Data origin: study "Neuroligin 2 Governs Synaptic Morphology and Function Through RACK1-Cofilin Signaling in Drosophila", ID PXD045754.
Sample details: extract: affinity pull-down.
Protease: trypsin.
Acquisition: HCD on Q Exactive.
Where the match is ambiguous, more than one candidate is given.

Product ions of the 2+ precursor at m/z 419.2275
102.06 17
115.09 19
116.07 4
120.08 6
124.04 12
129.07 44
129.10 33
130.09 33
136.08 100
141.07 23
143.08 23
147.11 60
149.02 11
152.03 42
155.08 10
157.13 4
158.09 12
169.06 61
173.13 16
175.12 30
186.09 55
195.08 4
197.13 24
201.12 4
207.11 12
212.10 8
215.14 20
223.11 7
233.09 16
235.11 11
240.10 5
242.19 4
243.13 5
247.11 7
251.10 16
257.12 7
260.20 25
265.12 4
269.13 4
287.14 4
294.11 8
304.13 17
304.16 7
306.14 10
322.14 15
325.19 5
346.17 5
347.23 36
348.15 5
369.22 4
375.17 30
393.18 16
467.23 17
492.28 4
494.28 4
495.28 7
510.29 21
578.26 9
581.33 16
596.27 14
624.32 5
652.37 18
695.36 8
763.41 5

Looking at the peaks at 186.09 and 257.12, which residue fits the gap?
Subtraction gives 71.03, which matches the residue mass of alanine (A) (71.04).

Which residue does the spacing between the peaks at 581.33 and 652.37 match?
That is a gap of 71.04, so it matches alanine (A) (residue mass 71.04).

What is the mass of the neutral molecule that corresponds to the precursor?
836.440 Da, obtained as 2 × (m/z − 1.00728).

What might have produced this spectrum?
GQAAYSIK, probability 99%

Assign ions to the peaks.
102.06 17 ?
115.09 19 internal AA-CO
116.07 4 ?
120.08 6 ?
124.04 12 ?
129.07 44 ?
129.10 33 y1-H2O
130.09 33 y1-NH3
136.08 100 Imm-Y
141.07 23 ?
143.08 23 internal AA
147.11 60 y1
149.02 11 ?
152.03 42 ?
155.08 10 ?
157.13 4 ?
158.09 12 a2
169.06 61 b2-NH3
173.13 16 internal SI-CO
175.12 30 ?
186.09 55 b2
195.08 4 ?
197.13 24 ?
201.12 4 internal SI
207.11 12 internal AY-CO
212.10 8 ?
215.14 20 ?
223.11 7 internal YS-CO
233.09 16 internal YS-H2O
235.11 11 internal AY
240.10 5 b3-NH3
242.19 4 y2-H2O
243.13 5 ?
247.11 7 ?
251.10 16 internal YS
257.12 7 b3
260.20 25 y2
265.12 4 ?
269.13 4 ?
287.14 4 ?
294.11 8 ?
304.13 17 internal AYS-H2O
304.16 7 ?
306.14 10 ?
322.14 15 internal AYS
325.19 5 ?
346.17 5 ?
347.23 36 y3
348.15 5 ?
369.22 4 ?
375.17 30 ?
393.18 16 internal AAYS
467.23 17 ?
492.28 4 y4-H2O
494.28 4 ?
495.28 7 ?
510.29 21 y4
578.26 9 b6
581.33 16 y5
596.27 14 ?
624.32 5 ?
652.37 18 y6
695.36 8 ?
763.41 5 y7-NH3

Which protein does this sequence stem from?
T-complex protein 1 subunit alpha (CCT1, P12613), residues 189 to 196.

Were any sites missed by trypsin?
Zero.